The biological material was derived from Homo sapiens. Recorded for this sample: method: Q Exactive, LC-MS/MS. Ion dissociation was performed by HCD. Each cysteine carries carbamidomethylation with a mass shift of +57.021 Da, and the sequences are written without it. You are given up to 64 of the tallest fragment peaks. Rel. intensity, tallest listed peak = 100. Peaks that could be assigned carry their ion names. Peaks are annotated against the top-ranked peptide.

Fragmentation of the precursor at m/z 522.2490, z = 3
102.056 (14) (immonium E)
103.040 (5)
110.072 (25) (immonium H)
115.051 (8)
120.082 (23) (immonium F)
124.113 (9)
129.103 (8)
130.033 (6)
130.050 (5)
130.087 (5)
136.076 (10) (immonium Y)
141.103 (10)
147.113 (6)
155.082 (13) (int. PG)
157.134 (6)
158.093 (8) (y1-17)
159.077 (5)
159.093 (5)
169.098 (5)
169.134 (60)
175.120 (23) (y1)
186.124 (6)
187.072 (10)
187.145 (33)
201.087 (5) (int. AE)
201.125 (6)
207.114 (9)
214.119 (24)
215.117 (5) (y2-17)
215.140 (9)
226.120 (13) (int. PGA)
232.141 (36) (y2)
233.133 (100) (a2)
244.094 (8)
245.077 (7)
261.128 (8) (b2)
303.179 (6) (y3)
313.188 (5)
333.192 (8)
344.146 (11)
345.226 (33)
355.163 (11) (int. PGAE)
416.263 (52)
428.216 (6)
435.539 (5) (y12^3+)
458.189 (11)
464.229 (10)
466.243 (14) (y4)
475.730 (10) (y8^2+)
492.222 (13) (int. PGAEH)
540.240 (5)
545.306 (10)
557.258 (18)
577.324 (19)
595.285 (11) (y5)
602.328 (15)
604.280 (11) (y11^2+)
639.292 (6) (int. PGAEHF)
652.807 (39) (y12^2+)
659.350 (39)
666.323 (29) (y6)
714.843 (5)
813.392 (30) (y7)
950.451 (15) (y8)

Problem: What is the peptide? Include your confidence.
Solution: {"M[+15.9949]LPGAEHFAEYAGR": "very high, 99%"}